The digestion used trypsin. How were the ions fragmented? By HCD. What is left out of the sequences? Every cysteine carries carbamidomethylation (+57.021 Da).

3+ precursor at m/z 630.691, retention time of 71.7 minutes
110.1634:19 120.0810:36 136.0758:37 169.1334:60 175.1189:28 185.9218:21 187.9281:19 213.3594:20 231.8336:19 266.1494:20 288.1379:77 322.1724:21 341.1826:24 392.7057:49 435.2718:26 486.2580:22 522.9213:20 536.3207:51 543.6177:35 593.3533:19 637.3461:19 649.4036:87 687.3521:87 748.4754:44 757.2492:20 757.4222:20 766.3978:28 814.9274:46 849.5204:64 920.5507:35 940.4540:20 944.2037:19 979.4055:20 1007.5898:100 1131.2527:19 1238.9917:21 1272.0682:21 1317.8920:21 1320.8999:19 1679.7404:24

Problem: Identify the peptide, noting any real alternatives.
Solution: [+43.0058]-LMVTGAAPVSATVLTFLR, probability 99%

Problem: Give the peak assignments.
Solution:
| m/z | ion |
|---|---|
| 175.1189 | y1+ |
| 435.2718 | y3+ |
| 536.3207 | y4+ |
| 649.4036 | y5+ |
| 748.4754 | y6+ |
| 849.5204 | y7+ |
| 920.5507 | y8+ |
| 1007.5898 | y9+ |
| 288.1379 | b2+ |
| 687.3521 | b7+ |
| 593.3533 | y11-H2O++ |
| 766.3978 | b8-H2O+ |
| 120.0810 | immonium F |